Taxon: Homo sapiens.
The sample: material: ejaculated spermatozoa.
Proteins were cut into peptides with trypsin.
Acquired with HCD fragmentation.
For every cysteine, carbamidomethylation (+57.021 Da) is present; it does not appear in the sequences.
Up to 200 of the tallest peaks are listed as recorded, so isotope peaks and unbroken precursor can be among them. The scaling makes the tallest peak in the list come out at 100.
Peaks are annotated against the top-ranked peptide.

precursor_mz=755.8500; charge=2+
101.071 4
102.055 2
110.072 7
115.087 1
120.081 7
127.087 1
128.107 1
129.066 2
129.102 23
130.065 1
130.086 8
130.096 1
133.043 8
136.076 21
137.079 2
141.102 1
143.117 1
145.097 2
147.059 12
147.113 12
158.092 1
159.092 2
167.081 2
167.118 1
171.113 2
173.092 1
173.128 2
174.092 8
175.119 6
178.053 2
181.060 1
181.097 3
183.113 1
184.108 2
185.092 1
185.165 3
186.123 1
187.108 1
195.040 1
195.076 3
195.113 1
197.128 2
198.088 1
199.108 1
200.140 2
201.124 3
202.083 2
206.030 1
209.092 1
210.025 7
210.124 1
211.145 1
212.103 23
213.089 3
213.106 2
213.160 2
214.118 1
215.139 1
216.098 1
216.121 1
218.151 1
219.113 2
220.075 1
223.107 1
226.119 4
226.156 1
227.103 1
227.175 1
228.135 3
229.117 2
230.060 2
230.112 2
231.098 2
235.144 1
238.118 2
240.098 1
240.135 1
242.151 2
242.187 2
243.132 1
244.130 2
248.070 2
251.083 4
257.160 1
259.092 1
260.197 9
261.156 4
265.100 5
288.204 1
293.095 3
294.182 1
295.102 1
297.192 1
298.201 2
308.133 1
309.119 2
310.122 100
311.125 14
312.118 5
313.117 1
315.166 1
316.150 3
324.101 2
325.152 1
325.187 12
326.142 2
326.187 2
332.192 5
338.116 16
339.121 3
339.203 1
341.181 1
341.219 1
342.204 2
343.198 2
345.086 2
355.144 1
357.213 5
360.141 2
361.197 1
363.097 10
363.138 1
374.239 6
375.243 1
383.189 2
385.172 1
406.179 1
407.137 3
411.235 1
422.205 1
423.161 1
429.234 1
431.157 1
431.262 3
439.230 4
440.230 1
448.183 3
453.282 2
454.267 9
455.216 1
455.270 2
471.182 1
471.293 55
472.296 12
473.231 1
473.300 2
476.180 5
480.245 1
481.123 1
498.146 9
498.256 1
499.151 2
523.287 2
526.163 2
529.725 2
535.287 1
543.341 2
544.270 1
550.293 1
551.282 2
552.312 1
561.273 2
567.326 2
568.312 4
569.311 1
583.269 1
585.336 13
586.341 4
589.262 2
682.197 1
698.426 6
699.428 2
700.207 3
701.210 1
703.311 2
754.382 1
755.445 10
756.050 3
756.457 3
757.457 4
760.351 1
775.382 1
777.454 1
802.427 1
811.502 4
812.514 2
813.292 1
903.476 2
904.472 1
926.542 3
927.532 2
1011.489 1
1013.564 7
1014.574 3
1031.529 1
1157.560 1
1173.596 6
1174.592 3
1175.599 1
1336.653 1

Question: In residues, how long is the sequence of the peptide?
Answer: Length: 12 residues.

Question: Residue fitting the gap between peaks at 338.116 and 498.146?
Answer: With a residue mass of 160.031, cysteine (C) with carbamidomethylation matches the gap of 160.030.

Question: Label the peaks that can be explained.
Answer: [(147.113, "y1+ +K"), (260.197, "y2+ +L"), (374.239, "y3+ +N"), (471.293, "y4+ +P"), (585.336, "y5+ +N"), (698.426, "y6+ +L"), (811.502, "y7+ +L"), (926.542, "y8+ +D"), (1013.564, "y9+ +S"), (1173.596, "y10+ +C"), (1336.653, "y11+ +Y"), (338.116, "b2+ +[+43.0058]-MY"), (498.146, "b3+ +C"), (700.207, "b5+ +SD"), (813.292, "b6+ +L"), (129.102, "y1-H2O+"), (130.086, "y1-NH3+"), (242.187, "y2-H2O+"), (357.213, "y3-NH3+"), (453.282, "y4-H2O+"), (454.267, "y4-NH3+"), (568.312, "y5-NH3+"), (682.197, "b5-H2O+"), (147.059, "a1+"), (310.122, "a2+"), (184.108, "int. NP-CO"), (200.140, "int. LN-CO"), (201.124, "int. DL-CO"), (212.103, "int. NP"), (220.075, "int. CS-CO"), (227.175, "int. LL"), (228.135, "int. LN"), (229.117, "int. DL"), (230.060, "int. CS-H2O"), (248.070, "int. CS"), (316.150, "int. SDL"), (324.101, "int. YC"), (325.187, "int. LNP"), (341.219, "int. LLN"), (342.204, "int. DLL"), (345.086, "int. CSD-H2O"), (363.097, "int. CSD"), (429.234, "int. SDLL"), (439.230, "int. LNPN"), (476.180, "int. CSDL"), (526.163, "int. YCSD"), (133.043, "imm. C(cam)"), (136.076, "imm. Y"), (137.079, "imm. Y isotope"), (213.106, "int. NP isotope"), (311.125, "a2+ isotope"), (326.187, "int. LNP isotope"), (339.121, "b2+ isotope"), (375.243, "y3+ isotope"), (440.230, "int. LNPN isotope"), (455.270, "y4-NH3+ isotope"), (472.296, "y4+ isotope"), (473.300, "y4+ 2nd isotope"), (499.151, "b3+ isotope"), (569.311, "y5-NH3+ isotope"), (586.341, "y5+ isotope"), (699.428, "y6+ isotope"), (701.210, "b5+ isotope"), (1014.574, "y9+ isotope"), (1174.592, "y10+ isotope"), (1175.599, "y10+ 2nd isotope")]

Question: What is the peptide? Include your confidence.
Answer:
#1 [+43.0058]-MYCSDLLNPNLK - 0.90

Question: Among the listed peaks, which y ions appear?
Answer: y1, y2, y3, y4, y5, y6, y7, y8, y9, y10 and y11.

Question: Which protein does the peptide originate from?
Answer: Sperm acrosome membrane-associated protein 3 (SPACA3, Q8IXA5), residues 164 to 175.